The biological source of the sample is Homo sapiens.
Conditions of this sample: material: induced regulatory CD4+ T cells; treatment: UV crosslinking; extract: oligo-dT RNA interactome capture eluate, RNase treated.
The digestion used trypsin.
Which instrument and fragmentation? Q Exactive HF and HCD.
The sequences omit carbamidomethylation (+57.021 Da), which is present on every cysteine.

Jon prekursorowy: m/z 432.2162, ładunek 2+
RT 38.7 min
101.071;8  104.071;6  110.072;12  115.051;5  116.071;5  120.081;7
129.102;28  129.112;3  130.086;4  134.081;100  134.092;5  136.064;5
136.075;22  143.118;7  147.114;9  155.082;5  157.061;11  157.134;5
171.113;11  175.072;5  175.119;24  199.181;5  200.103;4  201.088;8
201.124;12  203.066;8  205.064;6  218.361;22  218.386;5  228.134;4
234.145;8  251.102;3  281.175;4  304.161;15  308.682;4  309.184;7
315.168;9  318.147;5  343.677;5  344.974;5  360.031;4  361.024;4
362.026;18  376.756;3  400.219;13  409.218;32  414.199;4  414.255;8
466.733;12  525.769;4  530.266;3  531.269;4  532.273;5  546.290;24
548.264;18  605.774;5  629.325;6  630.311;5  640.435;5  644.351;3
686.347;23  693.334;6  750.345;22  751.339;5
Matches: {"LGM[Oxidation]LEER": "high, 98%"}
Modified residues: oxidation on M3; Molecular formula: C35H62N10O13S; Monoisotopic mass: 862.4219 Da; Precursor error: -4.6 ppm; Intensity explained: 23%; From protein: PAN2-PAN3 deadenylation complex subunit PAN3 (PAN3, Q58A45); Residues: 236-242; Measured neutral mass: 862.418 Da; Order not fixed by the main ion series: L4-E5
Interpreted peaks:
101.071;8[?]  104.071;6[?]  110.072;12[?]  115.051;5[?]  116.071;5[?]  120.081;7[?]
129.102;28[?]  129.112;3[?]  130.086;4[?]  134.081;100[?]  134.092;5[?]  136.064;5[?]
136.075;22[?]  143.118;7[a2]  147.114;9[?]  155.082;5[?]  157.061;11[?]  157.134;5[?]
171.113;11[b2]  175.072;5[?]  175.119;24[y1]  199.181;5[?]  200.103;4[?]  201.088;8[?]
201.124;12[?]  203.066;8[?]  205.064;6[?]  218.361;22[?]  218.386;5[?]  228.134;4[?]
234.145;8[?]  251.102;3[?]  281.175;4[?]  304.161;15[y2]  308.682;4[?]  309.184;7[?]
315.168;9[?]  318.147;5[b3]  343.677;5[?]  344.974;5[?]  360.031;4[?]  361.024;4[?]
362.026;18[?]  376.756;3[?]  400.219;13[prec-CH4SO 2+]  409.218;32[?]  414.199;4[?]  414.255;8[?]
466.733;12[?]  525.769;4[?]  530.266;3[?]  531.269;4[?]  532.273;5[?]  546.290;24[y4]
548.264;18[?]  605.774;5[?]  629.325;6[y5-CH4SO]  630.311;5[?]  640.435;5[?]  644.351;3[?]
686.347;23[y6-CH4SO]  693.334;6[y5]  750.345;22[y6]  751.339;5[?]